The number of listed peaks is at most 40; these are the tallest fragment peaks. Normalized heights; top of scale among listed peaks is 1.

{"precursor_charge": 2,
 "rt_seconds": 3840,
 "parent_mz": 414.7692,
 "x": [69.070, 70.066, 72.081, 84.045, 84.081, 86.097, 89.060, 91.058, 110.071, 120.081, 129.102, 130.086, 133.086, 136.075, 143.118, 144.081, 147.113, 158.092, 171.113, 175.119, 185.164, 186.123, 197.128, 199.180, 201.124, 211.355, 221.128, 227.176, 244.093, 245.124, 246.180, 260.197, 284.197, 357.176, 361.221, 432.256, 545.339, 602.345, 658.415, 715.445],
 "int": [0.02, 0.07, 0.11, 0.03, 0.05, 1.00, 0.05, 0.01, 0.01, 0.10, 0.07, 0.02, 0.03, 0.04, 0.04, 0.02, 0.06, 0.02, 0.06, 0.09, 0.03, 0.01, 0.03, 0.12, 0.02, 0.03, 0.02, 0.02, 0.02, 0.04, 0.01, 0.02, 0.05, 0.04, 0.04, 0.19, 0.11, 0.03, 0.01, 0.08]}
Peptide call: LGIIAVSR
Match confidence: 50%
Alternatives: LGLIAVSR, 50%
I/L variants: identical fragment masses.
Labelled peaks under the best match:
  72.08 imm. V
  86.10 imm. L/I
  143.12 a2
  158.09 y1-NH3
  171.11 b2
  175.12 y1
  199.18 internal-II-CO
  227.18 internal-II
  245.12 y2-NH3
  284.20 b3
  361.22 y3
  432.26 y4
  545.34 y5
  715.45 y7

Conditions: The sample: organism: human gut metagenome; material: feces. Digestion enzyme: trypsin. Recorded on Q Exactive HF.